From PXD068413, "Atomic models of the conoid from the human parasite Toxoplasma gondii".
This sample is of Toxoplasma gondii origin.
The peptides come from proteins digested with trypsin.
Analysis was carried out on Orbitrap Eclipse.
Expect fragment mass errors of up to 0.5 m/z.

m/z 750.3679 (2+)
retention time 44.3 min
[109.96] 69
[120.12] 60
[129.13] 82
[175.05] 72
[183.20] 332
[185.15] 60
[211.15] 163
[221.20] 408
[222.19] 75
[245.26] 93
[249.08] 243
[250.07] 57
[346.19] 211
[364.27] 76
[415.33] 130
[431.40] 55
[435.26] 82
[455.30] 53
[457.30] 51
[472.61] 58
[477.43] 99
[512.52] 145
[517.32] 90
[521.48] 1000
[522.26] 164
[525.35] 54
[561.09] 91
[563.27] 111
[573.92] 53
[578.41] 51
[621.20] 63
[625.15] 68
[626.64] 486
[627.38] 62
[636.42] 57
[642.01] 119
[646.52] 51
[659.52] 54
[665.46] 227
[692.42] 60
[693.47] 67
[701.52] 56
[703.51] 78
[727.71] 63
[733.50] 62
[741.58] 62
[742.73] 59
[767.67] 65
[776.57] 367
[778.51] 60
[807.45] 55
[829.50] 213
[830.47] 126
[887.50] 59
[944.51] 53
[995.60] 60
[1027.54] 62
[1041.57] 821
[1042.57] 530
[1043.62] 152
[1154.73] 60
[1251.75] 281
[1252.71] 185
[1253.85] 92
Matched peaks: 175.05 [y1+], 435.26 [y3+], 563.27 [y4+], 692.42 [y5+], 829.50 [y6+], 415.33 [y6++], 944.51 [y7+], 1041.57 [y8+], 521.48 [y8++], 1154.73 [y9+], 1251.75 [y10+], 626.64 [y10++], 249.08 [b2+], 346.19 [b3+], 512.52 [y8-H2O++], 221.20 [a2+], 431.40 [a4+], 741.58 [p-H2O++], 109.96 [immonium H], 120.12 [immonium F], 830.47 [y6+ M+1], 1042.57 [y8+ M+1], 1252.71 [y10+ M+1]
Peptide: TFPIPDHEQPYR (0.99)
Chemical formula: C69H98N18O20; Calculated monoisotopic mass: 1498.7205 Da; Matched intensity: 59%; Bonds covered: 9 of 11; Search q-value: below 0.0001; Order not fixed by the main ion series: T1-F2, P10-Y11